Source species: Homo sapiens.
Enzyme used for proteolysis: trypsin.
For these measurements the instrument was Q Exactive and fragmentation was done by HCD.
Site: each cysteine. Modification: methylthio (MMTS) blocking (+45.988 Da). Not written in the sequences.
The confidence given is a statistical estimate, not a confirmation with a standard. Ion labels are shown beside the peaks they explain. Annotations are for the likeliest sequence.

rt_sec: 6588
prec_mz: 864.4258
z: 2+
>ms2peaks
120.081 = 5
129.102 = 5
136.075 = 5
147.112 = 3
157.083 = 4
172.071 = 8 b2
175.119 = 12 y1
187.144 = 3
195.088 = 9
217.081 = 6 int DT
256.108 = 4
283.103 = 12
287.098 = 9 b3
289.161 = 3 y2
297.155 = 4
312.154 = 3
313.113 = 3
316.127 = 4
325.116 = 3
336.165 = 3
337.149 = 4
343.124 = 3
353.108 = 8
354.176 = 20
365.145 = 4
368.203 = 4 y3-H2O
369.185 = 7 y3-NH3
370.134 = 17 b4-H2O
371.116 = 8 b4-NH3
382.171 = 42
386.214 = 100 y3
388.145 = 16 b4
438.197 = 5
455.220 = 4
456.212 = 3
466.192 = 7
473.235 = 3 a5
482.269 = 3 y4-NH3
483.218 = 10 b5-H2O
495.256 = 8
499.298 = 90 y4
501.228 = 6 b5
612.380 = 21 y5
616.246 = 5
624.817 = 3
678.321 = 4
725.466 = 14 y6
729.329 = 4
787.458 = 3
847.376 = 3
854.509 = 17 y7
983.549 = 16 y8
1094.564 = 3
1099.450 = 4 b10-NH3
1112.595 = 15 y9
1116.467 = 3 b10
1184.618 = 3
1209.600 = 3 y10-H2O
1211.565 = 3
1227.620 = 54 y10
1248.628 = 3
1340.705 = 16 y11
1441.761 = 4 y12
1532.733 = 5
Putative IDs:
1. GNDTIDEEELILPNR 99%
PTMs: none; Monoisotopic mass: 1726.8374 Da; Precursor mass error: -0.2 ppm; Explained intensity: 69%; Protein match: PHD finger protein 3 (PHF3, Q92576); Species: Homo sapiens; Observed mass: 1726.837 Da; Cleavage: one end was not made by the enzyme